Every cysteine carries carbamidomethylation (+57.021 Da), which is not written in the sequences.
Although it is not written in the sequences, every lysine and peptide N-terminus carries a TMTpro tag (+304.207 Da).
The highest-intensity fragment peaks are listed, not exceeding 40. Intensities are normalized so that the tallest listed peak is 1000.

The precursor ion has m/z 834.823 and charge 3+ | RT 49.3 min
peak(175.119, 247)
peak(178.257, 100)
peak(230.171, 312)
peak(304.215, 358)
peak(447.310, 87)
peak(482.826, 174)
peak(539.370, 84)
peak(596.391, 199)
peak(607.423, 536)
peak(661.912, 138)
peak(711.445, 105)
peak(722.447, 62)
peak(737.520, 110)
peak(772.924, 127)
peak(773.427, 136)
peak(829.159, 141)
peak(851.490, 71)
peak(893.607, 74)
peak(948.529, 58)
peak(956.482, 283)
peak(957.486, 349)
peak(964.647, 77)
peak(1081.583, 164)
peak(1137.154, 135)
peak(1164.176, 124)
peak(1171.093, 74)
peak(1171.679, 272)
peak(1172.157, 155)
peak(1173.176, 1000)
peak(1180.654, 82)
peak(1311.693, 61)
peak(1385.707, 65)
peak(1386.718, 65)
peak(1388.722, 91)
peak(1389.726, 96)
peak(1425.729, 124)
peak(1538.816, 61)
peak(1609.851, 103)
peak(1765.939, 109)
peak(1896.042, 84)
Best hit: KGVAINMVTEEDKR 99%
PTMs: only the fixed ones
Share of listed intensity explained: 49%
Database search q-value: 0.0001
Source protein: Eukaryotic initiation factor 4A-I (Eif4a1, P60843)
Residues: 369-382
Taxon: Mus musculus
Measured neutral mass: 2501.447 Da
Order not shown by the fragments: G2-V3, T9-E10
What each peak is:
peak(175.119, 247) (y1)
peak(178.257, 100) (unassigned)
peak(230.171, 312) (unassigned)
peak(304.215, 358) (y2^2)
peak(447.310, 87) (b3^2)
peak(482.826, 174) (b4^2)
peak(539.370, 84) (b5^2)
peak(596.391, 199) (b6^2)
peak(607.423, 536) (y2)
peak(661.912, 138) (b7^2)
peak(711.445, 105) (b8^2)
peak(722.447, 62) (y3)
peak(737.520, 110) (b1)
peak(772.924, 127) (unassigned)
peak(773.427, 136) (unassigned)
peak(829.159, 141) (p-NH3^3)
peak(851.490, 71) (y4)
peak(893.607, 74) (b3)
peak(948.529, 58) (b12^2)
peak(956.482, 283) (unassigned)
peak(957.486, 349) (unassigned)
peak(964.647, 77) (b4)
peak(1081.583, 164) (y6)
peak(1137.154, 135) (unassigned)
peak(1164.176, 124) (unassigned)
peak(1171.093, 74) (unassigned)
peak(1171.679, 272) (unassigned)
peak(1172.157, 155) (unassigned)
peak(1173.176, 1000) (unassigned)
peak(1180.654, 82) (y7)
peak(1311.693, 61) (y8)
peak(1385.707, 65) (unassigned)
peak(1386.718, 65) (unassigned)
peak(1388.722, 91) (unassigned)
peak(1389.726, 96) (unassigned)
peak(1425.729, 124) (y9)
peak(1538.816, 61) (y10)
peak(1609.851, 103) (y11)
peak(1765.939, 109) (y13)
peak(1896.042, 84) (b12)

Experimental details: Taxonomy: Mus musculus. Sample details: material: heart. Proteolytic enzyme: trypsin. Fragmentation by HCD; spectra measured on Orbitrap Fusion Lumos.